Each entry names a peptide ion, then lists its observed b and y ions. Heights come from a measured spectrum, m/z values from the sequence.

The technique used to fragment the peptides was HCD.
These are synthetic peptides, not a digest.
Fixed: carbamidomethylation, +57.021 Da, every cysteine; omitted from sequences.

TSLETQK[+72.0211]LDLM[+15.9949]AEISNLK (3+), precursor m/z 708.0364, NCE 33
- 147.1128[100] "y1"
- 260.1969[71] "y2"
- 302.1711[20] "b3"
- 374.2398[84] "y3"
- 703.3985[74] "y6"
- 774.4356[55] "y7"
- 921.4710[30] "y8"

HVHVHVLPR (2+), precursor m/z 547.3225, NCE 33
- 175.1190[23] "y1"
- 237.1346[6] "b2"
- 272.1717[2] "y2"
- 311.1952[10] "y5++"
- 360.7294[9] "y6++"
- 385.2558[57] "y3"
- 484.3242[4] "y4"
- 621.3831[100] "y5"
- 720.4515[84] "y6"

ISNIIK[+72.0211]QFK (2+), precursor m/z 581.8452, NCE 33
- 147.1128[24] "y1"
- 201.1234[24] "b2"
- 294.1812[20] "y2"
- 315.1663[36] "b3"
- 371.2289[2] "b6++"
- 422.2398[21] "y3"
- 428.2504[17] "b4"
- 541.3344[4] "b5"
- 622.3559[62] "y4"
- 735.4399[100] "y5"
- 848.5240[28] "y6"
- 962.5670[39] "y7"
- 1049.5990[59] "y8"

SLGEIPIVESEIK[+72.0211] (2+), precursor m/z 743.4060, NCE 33
- 201.1234[27] "b2"
- 219.1339[4] "y1"
- 258.1448[19] "b3"
- 387.1874[34] "b4"
- 461.2606[3] "y3"
- 493.7739[8] "y8++"
- 500.2715[4] "b5"
- 548.2926[10] "y4"
- 597.3243[3] "b6"
- 677.3352[11] "y5"
- 776.4036[13] "y6"
- 889.4877[6] "y7"
- 986.5405[100] "y8"
- 1099.6245[8] "y9"
- 1285.6886[15] "y11"

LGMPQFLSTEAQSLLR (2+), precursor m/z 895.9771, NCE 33
- 171.1128[3] "b2"
- 175.1190[11] "y1"
- 288.2030[4] "y2"
- 302.1533[3] "b3"
- 399.2061[2] "b4"
- 401.2871[2] "y3"
- 488.3191[8] "y4"
- 527.2646[2] "b5"
- 559.3142[1] "y10++"
- 616.3777[6] "y5"
- 674.3331[4] "b6"
- 687.4148[19] "y6"
- 696.8777[1] "y12++"
- 745.4041[20] "y13++"
- 787.4171[1] "b7"
- 810.9243[2] "y14++"
- 816.4574[16] "y7"
- 874.4492[1] "b8"
- 917.5051[27] "y8"
- 1004.5371[100] "y9"
- 1117.6212[67] "y10"
- 1264.6896[76] "y11"
- 1392.7482[15] "y12"
- 1489.8009[25] "y13"
- 1677.8629[1] "y15"

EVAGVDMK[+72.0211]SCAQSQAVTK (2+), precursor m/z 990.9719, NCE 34
- 147.1128[99] "y1"
- 229.1183[100] "b2"
- 248.1605[27] "y2"
- 300.1554[27] "b3"
- 347.2289[37] "y3"
- 357.1768[60] "b4"
- 832.4523[29] "y8"

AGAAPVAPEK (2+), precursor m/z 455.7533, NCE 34
- 129.0659[27] "b2"
- 147.1128[27] "y1"
- 200.1030[96] "b3"
- 271.1401[8] "b4"
- 276.1554[18] "y2"
- 320.6869[49] "y6++"
- 356.2054[5] "y7++"
- 373.2082[94] "y3"
- 444.2453[100] "y4"
- 543.3137[13] "y5"
- 640.3665[76] "y6"
- 711.4036[13] "y7"
- 782.4407[4] "y8"
- 839.4622[7] "y9"